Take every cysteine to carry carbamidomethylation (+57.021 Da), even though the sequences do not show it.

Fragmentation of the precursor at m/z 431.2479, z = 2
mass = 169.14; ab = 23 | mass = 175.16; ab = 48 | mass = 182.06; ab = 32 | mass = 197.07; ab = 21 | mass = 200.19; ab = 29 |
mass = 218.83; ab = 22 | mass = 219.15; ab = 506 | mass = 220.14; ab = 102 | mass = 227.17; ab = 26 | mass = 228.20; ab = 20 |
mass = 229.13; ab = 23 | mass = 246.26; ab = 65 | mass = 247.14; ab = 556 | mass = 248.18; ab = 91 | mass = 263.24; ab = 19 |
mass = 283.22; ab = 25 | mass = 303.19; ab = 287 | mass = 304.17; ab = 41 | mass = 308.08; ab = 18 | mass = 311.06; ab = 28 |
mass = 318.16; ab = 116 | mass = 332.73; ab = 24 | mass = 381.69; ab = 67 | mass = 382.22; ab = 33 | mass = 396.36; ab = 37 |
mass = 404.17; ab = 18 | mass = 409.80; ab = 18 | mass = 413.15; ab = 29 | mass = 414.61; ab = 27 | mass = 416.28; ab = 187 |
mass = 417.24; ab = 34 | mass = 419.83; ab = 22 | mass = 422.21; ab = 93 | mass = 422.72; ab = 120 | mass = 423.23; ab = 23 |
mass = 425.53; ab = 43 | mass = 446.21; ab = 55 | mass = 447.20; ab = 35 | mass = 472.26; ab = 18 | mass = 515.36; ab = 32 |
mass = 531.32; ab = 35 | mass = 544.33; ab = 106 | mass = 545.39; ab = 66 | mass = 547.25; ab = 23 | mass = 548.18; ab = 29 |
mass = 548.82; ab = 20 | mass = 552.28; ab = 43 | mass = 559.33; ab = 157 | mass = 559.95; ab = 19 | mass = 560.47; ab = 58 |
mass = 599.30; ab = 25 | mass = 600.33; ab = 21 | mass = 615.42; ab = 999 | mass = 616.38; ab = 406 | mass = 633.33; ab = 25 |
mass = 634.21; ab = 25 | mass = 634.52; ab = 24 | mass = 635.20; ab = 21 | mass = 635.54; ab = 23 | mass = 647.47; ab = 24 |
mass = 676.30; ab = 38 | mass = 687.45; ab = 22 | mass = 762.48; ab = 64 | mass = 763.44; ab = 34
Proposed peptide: VFAQIGAR (almost certain)
Theoretical neutral mass: 860.4868 Da | Explained intensity: 63% | Backbone bonds with an ion: 7 of 7 | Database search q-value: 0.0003 | Precursor neutral mass: 860.481 Da | Stretches of unproven order: none
Peaks accounted for:
mass = 169.14; ab = 23; assignment = n/a | mass = 175.16; ab = 48; assignment = y1 | mass = 182.06; ab = 32; assignment = n/a | mass = 197.07; ab = 21; assignment = n/a | mass = 200.19; ab = 29; assignment = n/a |
mass = 218.83; ab = 22; assignment = n/a | mass = 219.15; ab = 506; assignment = a2 | mass = 220.14; ab = 102; assignment = n/a | mass = 227.17; ab = 26; assignment = n/a | mass = 228.20; ab = 20; assignment = n/a |
mass = 229.13; ab = 23; assignment = n/a | mass = 246.26; ab = 65; assignment = y2 | mass = 247.14; ab = 556; assignment = b2 | mass = 248.18; ab = 91; assignment = n/a | mass = 263.24; ab = 19; assignment = n/a |
mass = 283.22; ab = 25; assignment = n/a | mass = 303.19; ab = 287; assignment = y3 | mass = 304.17; ab = 41; assignment = n/a | mass = 308.08; ab = 18; assignment = n/a | mass = 311.06; ab = 28; assignment = n/a |
mass = 318.16; ab = 116; assignment = b3 | mass = 332.73; ab = 24; assignment = n/a | mass = 381.69; ab = 67; assignment = n/a | mass = 382.22; ab = 33; assignment = n/a | mass = 396.36; ab = 37; assignment = n/a |
mass = 404.17; ab = 18; assignment = n/a | mass = 409.80; ab = 18; assignment = n/a | mass = 413.15; ab = 29; assignment = n/a | mass = 414.61; ab = 27; assignment = n/a | mass = 416.28; ab = 187; assignment = y4 |
mass = 417.24; ab = 34; assignment = y4+i | mass = 419.83; ab = 22; assignment = n/a | mass = 422.21; ab = 93; assignment = parent-H2O(2+) | mass = 422.72; ab = 120; assignment = n/a | mass = 423.23; ab = 23; assignment = n/a |
mass = 425.53; ab = 43; assignment = n/a | mass = 446.21; ab = 55; assignment = b4 | mass = 447.20; ab = 35; assignment = n/a | mass = 472.26; ab = 18; assignment = n/a | mass = 515.36; ab = 32; assignment = n/a |
mass = 531.32; ab = 35; assignment = n/a | mass = 544.33; ab = 106; assignment = y5 | mass = 545.39; ab = 66; assignment = n/a | mass = 547.25; ab = 23; assignment = n/a | mass = 548.18; ab = 29; assignment = n/a |
mass = 548.82; ab = 20; assignment = n/a | mass = 552.28; ab = 43; assignment = n/a | mass = 559.33; ab = 157; assignment = b5 | mass = 559.95; ab = 19; assignment = n/a | mass = 560.47; ab = 58; assignment = n/a |
mass = 599.30; ab = 25; assignment = b6-NH3 | mass = 600.33; ab = 21; assignment = n/a | mass = 615.42; ab = 999; assignment = y6 | mass = 616.38; ab = 406; assignment = n/a | mass = 633.33; ab = 25; assignment = n/a |
mass = 634.21; ab = 25; assignment = n/a | mass = 634.52; ab = 24; assignment = n/a | mass = 635.20; ab = 21; assignment = n/a | mass = 635.54; ab = 23; assignment = n/a | mass = 647.47; ab = 24; assignment = n/a |
mass = 676.30; ab = 38; assignment = n/a | mass = 687.45; ab = 22; assignment = b7 | mass = 762.48; ab = 64; assignment = y7 | mass = 763.44; ab = 34; assignment = y7+i

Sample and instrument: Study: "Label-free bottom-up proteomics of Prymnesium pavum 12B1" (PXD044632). The analysed material came from Prymnesium parvum. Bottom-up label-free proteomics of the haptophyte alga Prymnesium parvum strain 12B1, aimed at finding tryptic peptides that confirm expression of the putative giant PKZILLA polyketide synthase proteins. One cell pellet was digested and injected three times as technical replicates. Sample details: strain: 12B1; material: lyophilized cell pellet; extract: tryptic peptides (urea/SDS lysate). Proteins were digested with trypsin. Instrument = Orbitrap Fusion; fragmentation = CID. Fragment tolerance: 0.5 m/z.